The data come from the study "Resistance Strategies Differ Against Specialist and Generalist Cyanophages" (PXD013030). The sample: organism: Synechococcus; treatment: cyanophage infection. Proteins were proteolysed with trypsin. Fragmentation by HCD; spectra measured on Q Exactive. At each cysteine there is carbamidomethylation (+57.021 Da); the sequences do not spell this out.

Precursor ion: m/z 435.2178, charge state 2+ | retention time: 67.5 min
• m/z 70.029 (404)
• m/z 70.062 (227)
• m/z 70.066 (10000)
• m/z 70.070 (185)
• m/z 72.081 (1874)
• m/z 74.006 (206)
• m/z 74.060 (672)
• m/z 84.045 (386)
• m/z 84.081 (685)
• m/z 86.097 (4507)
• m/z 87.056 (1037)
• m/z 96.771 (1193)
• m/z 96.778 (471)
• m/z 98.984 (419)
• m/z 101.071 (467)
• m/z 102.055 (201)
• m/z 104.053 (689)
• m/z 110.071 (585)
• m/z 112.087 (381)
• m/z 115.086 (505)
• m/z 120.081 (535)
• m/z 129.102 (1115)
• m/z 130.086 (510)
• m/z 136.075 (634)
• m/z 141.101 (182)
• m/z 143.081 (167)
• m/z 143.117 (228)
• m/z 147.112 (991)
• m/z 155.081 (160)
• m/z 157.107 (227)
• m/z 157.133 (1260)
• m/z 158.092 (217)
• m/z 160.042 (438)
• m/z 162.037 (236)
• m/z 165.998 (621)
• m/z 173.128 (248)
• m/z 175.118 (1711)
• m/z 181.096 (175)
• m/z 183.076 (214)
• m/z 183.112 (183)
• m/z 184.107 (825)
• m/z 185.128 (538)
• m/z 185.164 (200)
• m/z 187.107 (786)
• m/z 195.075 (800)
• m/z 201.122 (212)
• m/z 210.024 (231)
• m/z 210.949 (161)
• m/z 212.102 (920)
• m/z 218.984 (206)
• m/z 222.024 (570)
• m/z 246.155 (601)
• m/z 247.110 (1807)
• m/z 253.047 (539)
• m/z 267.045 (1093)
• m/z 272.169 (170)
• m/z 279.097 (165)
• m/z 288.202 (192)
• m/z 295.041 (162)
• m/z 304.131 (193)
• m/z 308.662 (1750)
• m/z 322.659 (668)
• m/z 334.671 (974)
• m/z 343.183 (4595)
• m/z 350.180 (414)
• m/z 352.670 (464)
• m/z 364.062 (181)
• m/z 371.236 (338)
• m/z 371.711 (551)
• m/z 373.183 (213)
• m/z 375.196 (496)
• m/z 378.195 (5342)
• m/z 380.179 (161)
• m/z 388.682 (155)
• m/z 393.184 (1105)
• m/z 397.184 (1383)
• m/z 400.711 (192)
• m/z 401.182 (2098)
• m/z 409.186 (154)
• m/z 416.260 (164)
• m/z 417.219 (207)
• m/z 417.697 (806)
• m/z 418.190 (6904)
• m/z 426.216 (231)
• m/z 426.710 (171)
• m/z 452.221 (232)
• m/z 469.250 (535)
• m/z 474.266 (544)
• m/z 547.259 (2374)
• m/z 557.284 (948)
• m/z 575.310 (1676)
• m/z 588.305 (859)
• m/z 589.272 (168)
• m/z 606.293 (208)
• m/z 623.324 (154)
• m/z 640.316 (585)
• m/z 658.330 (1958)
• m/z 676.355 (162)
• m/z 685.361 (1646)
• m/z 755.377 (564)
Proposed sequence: NPTRPGPM
Est. probability: 99%
PTMs: none
Cleavages seen: 6 of 7
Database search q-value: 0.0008
Precursor neutral mass: 868.421 Da
Stretches of unproven order: P7-M8
Assignments:
m/z 70.066: imm(P)
m/z 74.060: imm(T)
m/z 87.056: a1+
m/z 104.053: imm(M)
m/z 112.087: imm(R-NH3)
m/z 184.107: a2+
m/z 195.075: b2-NH3+
m/z 212.102: b2+
m/z 247.110: y2+
m/z 304.131: y3+
m/z 378.195: y7++
m/z 401.182: y4+
m/z 426.216: precursor-H2O++
m/z 452.221: b4-NH3+
m/z 469.250: b4+
m/z 557.284: y5+
m/z 606.293: b6-NH3+
m/z 623.324: b6+
m/z 640.316: y6-H2O+
m/z 658.330: y6+
m/z 755.377: y7+